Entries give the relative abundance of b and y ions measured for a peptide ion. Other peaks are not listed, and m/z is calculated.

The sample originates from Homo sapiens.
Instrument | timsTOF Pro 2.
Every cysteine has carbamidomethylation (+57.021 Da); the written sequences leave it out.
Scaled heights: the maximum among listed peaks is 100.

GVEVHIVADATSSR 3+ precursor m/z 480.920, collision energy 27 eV
225.6190;29.30 [y4 2+],
262.1510;49.49 [y2],
286.1397;39.40 [b3],
349.1830;46.46 [y3],
450.2307;100.00 [y4],
460.2458;24.24 [y9 2+],
521.2678;57.57 [y5],
522.2671;74.76 [b5],
528.7753;45.46 [y10 2+],
633.8199;64.65 [b13 2+],
635.3511;50.49 [b6],
636.2947;46.46 [y6],
642.8307;63.62 [y12 2+],
707.3318;65.67 [y7],
734.4196;11.11 [b7],
805.4567;28.27 [b8],
806.4003;44.43 [y8],
919.4843;10.10 [y9],
920.4836;11.11 [b9]

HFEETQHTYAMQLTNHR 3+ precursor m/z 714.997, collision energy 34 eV
285.1346;25.00 [b2],
312.1779;57.13 [y2],
414.1772;83.94 [b3],
527.2685;82.13 [y4],
622.7702;75.00 [b10 2+],
686.3329;100.00 [y11 2+],
768.4111;66.06 [y6],
772.3260;78.56 [b6],
929.9286;48.22 [y15 2+],
970.4887;82.13 [y8]

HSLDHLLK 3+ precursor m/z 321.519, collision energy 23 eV
225.0982;83.11 [b2],
260.1969;74.02 [y2],
295.6377;100.00 [b5 2+],
338.1823;61.04 [b3],
373.2809;48.05 [y3],
453.2092;48.05 [b4],
510.3398;18.18 [y4],
590.2681;35.06 [b5],
703.3522;76.61 [b6]

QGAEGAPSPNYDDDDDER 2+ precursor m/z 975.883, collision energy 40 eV
257.1244;100.00 [b3],
419.1885;50.00 [y3],
443.1885;80.37 [b5],
514.2256;76.81 [b6],
649.2424;41.06 [y5],
698.3104;19.64 [b8],
764.2693;60.69 [y6]

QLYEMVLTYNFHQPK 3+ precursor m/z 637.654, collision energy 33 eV
244.1656;40.92 [y2],
372.2242;42.43 [y3],
467.2325;100.00 [y7 2+],
509.2831;59.08 [y4],
517.7563;34.84 [y8 2+],
574.2984;65.14 [y9 2+],
623.8326;86.38 [y10 2+],
656.3515;54.54 [y5],
665.2963;43.95 [b5],
689.3528;87.89 [y11 2+],
753.8741;50.00 [y12 2+],
764.3647;21.22 [b6],
770.3687;34.84 [b12 2+],
770.3944;68.16 [y6],
835.4058;69.68 [y13 2+],
933.4577;16.66 [y7],
1034.5054;15.15 [y8]

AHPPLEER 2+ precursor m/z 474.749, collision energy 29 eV
209.1033;29.79 [b2],
304.1616;26.59 [y2],
306.1561;40.43 [b3],
433.2041;10.64 [y3],
546.2882;42.55 [y4],
643.3409;100.00 [y5],
645.3355;24.46 [b6],
740.3937;96.83 [y6]

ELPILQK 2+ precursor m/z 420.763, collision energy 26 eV
243.1339;64.75 [b2],
275.1714;35.23 [y2],
340.1867;47.61 [b3],
388.2554;100.00 [y3],
453.2708;75.24 [b4],
501.3395;65.72 [y4],
566.3548;10.47 [b5],
694.4134;23.80 [b6]

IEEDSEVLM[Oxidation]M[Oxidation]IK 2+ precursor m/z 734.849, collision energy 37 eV
243.1339;100.00 [b2],
372.1765;88.48 [b3],
487.2035;44.24 [b4],
554.2676;67.29 [y4],
667.3517;78.86 [y5],
766.4202;21.15 [y6],
802.3465;92.29 [b7],
1097.5217;21.15 [y9],
1226.5643;44.24 [y10]

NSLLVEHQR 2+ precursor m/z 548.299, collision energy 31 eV
303.1775;17.86 [y2],
315.1663;47.14 [b3],
428.2504;30.71 [b4],
440.2365;35.72 [y3],
569.2791;49.29 [y4],
668.3475;100.00 [y5],
781.4315;71.44 [y6],
894.5156;7.86 [y7],
981.5476;16.43 [y8]

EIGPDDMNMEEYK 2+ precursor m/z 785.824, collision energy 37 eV
310.1761;67.68 [y2],
439.2187;89.21 [y3],
512.2351;52.29 [b5],
568.2613;33.84 [y4],
699.3018;100.00 [y5],
813.3447;75.39 [y6],
944.3852;20.00 [y7],
1059.4121;86.13 [y8],
1174.4391;33.84 [y9],
1328.5133;73.83 [y11]

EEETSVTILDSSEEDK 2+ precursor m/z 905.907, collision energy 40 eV
259.0925;47.75 [b2],
388.1350;97.02 [b3],
391.1823;53.71 [y3],
489.1827;41.80 [b4],
520.2249;29.86 [y4],
576.2148;14.93 [b5],
607.2570;52.25 [y5],
675.2832;70.17 [b6],
694.2890;88.04 [y6],
776.3309;41.80 [b7],
809.3159;56.74 [y7],
889.4149;58.20 [b8],
922.4000;100.00 [y8],
1002.4990;61.18 [b9],
1035.4840;70.17 [y9],
1117.5259;14.93 [b10],
1136.5317;38.79 [y10],
1235.6001;65.67 [y11],
1322.6322;14.93 [y12]

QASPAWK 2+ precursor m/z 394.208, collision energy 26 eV
333.1921;100.00 [y2],
404.2292;23.27 [y3],
455.2249;29.57 [b5],
501.2820;14.47 [y4],
588.3140;33.33 [y5],
641.3042;6.92 [b6],
659.3511;22.64 [y6]

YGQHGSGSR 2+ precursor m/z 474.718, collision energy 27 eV
319.1725;52.83 [y3],
349.1506;40.58 [b3],
406.2045;10.38 [y4],
463.2259;82.08 [y5],
486.2096;38.67 [b4],
600.2849;100.00 [y6],
630.2631;11.32 [b6],
728.3434;19.81 [y7],
785.3649;39.62 [y8]

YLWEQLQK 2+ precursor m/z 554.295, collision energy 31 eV
275.1714;50.34 [y2],
277.1547;44.82 [b2],
388.2554;45.51 [y3],
463.2340;44.14 [b3],
516.3140;42.07 [y4],
592.2766;16.55 [b4],
645.3566;34.47 [y5],
720.3351;7.59 [b5],
831.4359;100.00 [y6],
833.4192;41.38 [b6],
944.5200;27.59 [y7]